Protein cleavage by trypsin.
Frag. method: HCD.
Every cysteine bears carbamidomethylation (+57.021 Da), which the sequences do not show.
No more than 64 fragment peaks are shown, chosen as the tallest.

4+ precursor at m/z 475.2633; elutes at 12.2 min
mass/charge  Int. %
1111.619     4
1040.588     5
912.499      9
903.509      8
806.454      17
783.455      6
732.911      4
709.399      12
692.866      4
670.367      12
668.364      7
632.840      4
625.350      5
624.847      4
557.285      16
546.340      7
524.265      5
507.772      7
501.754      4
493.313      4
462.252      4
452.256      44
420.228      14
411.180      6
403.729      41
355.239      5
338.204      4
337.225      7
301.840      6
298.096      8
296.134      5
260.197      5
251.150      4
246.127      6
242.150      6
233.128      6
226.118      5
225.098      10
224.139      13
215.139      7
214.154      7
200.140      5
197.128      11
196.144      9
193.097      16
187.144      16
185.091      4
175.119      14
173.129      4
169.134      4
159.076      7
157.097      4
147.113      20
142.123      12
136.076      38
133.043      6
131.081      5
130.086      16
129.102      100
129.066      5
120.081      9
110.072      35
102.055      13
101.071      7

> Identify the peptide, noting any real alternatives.
ITGYKSHAKEILHCLK (prob. 0.99)

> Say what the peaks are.
y1 +K at 147.113, y2 +L at 260.197, y3 +C at 420.228, y4 +H at 557.285, y5 +L at 670.367, y6 +I at 783.455, y7 +E at 912.499, y8 +K at 1040.588, y9 +A at 1111.619, y10++ +H at 624.847, y11++ +S at 668.364, b2 +IT at 215.139, y1-H2O at 129.102, y1-NH3 at 130.086, b2-H2O at 197.128, a2 at 187.144, SHA internal at 296.134, LHC internal at 411.180, ILHC internal at 524.265, immonium E at 102.055, immonium H at 110.072, immonium C(cam) at 133.043, immonium Y at 136.076, y10++ iso1 at 625.350